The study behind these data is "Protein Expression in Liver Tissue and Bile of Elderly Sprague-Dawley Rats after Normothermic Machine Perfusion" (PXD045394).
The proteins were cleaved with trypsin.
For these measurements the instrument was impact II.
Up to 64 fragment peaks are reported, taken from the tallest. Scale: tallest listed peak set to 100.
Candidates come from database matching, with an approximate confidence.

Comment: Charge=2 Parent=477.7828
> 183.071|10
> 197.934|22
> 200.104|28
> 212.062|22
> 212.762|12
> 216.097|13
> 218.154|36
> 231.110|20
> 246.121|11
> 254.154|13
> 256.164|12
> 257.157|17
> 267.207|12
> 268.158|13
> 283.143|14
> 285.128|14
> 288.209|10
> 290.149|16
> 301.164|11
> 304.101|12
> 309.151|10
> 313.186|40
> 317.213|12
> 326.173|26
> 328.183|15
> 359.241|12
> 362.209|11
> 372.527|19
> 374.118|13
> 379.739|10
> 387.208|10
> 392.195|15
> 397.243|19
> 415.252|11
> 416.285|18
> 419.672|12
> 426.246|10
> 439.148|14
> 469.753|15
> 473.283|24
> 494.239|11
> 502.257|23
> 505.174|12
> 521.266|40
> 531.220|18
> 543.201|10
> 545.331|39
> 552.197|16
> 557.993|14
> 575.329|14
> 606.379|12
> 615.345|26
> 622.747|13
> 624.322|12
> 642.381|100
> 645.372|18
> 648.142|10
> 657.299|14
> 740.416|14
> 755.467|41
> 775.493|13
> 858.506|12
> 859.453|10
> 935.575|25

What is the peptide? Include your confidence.
QALPEVVAK
Match probability: 0.99

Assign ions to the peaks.
- b2, 200.104
- y2, 218.154
- b3, 313.186
- y3, 317.213
- PEV internal, 326.173
- y4, 416.285
- b5-H2O, 521.266
- y5, 545.331
- y6, 642.381
- y7, 755.467